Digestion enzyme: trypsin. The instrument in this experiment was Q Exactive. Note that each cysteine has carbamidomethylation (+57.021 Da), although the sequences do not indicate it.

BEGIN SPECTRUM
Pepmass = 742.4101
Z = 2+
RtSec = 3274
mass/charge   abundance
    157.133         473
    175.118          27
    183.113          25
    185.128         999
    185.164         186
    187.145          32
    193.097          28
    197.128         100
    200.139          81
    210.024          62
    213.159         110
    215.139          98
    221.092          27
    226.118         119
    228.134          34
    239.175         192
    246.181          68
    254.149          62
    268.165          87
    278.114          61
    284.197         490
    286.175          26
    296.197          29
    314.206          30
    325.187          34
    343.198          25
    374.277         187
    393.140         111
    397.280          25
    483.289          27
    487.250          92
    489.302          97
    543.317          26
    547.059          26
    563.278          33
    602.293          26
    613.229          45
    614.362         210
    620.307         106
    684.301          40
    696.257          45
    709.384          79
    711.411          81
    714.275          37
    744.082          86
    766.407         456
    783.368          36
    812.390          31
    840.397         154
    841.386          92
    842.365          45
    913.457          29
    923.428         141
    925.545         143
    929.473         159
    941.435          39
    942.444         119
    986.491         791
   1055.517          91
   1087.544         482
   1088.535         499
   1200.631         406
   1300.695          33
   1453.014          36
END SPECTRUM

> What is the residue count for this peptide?
A total of 14 residues.

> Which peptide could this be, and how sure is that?
ALVLTGYGGYDKVK
Probability: 99%
Other candidates: none close

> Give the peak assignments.
246.18 (y2) | 374.28 (y3) | 489.30 (y4) | 709.38 (y6) | 766.41 (y7) | 929.47 (y8) | 986.49 (y9) | 1087.54 (y10) | 1200.63 (y11) | 185.13 (b2) | 284.20 (b3) | 397.28 (b4) | 157.13 (a2) | 185.16 (LV-CO internal) | 187.15 (LT-CO internal) | 193.10 (GY-CO internal) | 197.13 (LT-H2O internal) | 213.16 (LV internal) | 215.14 (LT internal) | 221.09 (GY internal) | 278.11 (GYG internal) | 296.20 (VLT-H2O internal) | 314.21 (VLT internal) | 343.20 (DKV internal) | 393.14 (GGYD internal)

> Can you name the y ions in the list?
y2, y3, y4, y6, y7, y8, y9, y10 and y11.

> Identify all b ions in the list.
b2, b3 and b4.

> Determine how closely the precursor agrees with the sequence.
m/z (calc) = 742.4114; error = -1.7 ppm.